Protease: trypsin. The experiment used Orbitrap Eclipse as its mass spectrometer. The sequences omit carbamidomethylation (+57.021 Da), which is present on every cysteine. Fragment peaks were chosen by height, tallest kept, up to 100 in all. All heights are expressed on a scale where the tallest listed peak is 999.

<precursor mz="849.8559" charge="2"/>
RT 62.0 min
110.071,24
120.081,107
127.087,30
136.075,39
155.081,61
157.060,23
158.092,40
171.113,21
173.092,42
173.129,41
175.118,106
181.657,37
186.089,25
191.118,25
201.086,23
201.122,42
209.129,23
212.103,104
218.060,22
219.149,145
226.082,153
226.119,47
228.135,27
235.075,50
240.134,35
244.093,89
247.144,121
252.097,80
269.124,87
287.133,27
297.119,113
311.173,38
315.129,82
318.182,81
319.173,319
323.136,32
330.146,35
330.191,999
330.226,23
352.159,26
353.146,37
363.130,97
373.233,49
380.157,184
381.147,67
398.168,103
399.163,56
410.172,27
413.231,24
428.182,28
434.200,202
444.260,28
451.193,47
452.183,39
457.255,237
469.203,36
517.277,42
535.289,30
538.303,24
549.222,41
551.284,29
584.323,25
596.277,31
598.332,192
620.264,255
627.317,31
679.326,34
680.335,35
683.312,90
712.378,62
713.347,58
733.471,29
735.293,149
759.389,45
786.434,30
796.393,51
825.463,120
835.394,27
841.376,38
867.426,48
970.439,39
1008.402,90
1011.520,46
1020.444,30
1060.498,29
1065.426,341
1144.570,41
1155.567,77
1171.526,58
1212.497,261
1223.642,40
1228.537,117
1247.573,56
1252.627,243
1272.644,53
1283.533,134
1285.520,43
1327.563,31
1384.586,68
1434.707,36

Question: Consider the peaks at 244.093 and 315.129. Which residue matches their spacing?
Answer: The gap comes to 71.036. The residue that fits is alanine (A), residue mass 71.037.

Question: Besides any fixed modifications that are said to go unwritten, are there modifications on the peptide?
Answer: Modifications to report: none.

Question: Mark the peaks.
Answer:
- y1, 175.118
- y3, 319.173
- y4, 434.200
- y5, 549.222
- y6, 620.264
- y7, 735.293
- y9, 1008.402
- y10, 1065.426
- y11, 1212.497
- y12, 1283.533
- y13, 1384.586
- b2, 244.093
- b3, 315.129
- y1-NH3, 158.092
- b2-H2O, 226.082
- b3-H2O, 297.119
- b4-H2O, 398.168
- b5-H2O, 469.203
- a3, 287.133
- Imm-F, 120.081

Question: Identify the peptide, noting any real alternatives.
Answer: ENATAFGCIDADDSGR
ID confidence: 99%

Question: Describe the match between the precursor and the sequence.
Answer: By calculation the m/z is 849.8548, which means an error of +1.2 ppm.